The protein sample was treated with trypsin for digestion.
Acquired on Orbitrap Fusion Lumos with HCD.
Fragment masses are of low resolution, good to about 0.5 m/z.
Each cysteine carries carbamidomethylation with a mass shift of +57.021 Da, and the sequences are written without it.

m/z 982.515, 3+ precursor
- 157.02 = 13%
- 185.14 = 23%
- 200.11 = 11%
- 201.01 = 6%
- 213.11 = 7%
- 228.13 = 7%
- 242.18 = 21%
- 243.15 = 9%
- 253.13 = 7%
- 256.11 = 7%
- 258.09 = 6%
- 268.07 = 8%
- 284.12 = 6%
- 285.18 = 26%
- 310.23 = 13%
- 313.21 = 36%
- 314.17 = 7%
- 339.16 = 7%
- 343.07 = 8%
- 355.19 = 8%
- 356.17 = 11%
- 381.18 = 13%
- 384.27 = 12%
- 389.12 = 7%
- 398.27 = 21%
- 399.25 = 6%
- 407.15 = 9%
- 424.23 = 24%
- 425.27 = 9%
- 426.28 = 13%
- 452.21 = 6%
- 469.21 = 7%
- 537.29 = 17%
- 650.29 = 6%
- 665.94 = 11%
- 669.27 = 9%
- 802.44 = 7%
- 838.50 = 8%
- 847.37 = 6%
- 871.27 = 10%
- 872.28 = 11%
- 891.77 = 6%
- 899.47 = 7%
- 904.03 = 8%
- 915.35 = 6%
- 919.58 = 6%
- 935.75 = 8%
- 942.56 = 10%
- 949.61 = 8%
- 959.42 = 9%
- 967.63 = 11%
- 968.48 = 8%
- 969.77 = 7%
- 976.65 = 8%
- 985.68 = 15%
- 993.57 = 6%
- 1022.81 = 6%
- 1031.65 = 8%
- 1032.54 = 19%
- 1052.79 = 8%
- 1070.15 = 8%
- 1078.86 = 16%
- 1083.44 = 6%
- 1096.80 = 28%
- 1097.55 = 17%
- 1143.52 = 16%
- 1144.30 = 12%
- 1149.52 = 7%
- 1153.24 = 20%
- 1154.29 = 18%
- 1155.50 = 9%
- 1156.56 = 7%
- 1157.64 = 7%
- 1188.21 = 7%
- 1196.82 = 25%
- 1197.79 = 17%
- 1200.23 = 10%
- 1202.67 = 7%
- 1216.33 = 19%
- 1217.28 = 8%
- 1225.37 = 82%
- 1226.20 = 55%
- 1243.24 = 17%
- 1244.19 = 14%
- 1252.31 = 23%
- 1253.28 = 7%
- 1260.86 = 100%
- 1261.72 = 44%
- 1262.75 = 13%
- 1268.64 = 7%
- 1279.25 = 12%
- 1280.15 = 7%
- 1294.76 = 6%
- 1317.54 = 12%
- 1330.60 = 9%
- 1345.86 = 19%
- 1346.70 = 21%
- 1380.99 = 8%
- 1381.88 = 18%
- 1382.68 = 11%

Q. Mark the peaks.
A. 310.23 = y2 +YK, 424.23 = y3 +N, 537.29 = y4 +I, 650.29 = y5 +I, 1149.52 = y9, 802.44 = y13 2+, 967.63 = y16 2+ +QMA, 1096.80 = y18 2+ +EE, 1153.24 = y19 2+ +L, 1225.37 = y21 2+ +GS, 1260.86 = y22 2+ +A, 1317.54 = y23 2+ +L, 1345.86 = y24 2+ +G, 185.14 = b2 +LA, 256.11 = b3 +A, 313.21 = b4 +G, 426.28 = b5 +L, 407.15 = y3-NH3, 228.13 = a3, 285.18 = a4, 398.27 = a5, 157.02 = a2 or b4 2+, 976.65 = precursor-H2O 3+, 425.27 = y3 M+1

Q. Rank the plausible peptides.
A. LAAGLAGSLEEQMAGLRQQEQNIINYK
Estimated probability: 90%

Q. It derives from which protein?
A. Alpha-actinin-3 (ACTN3, Q08043), residues 670 to 696.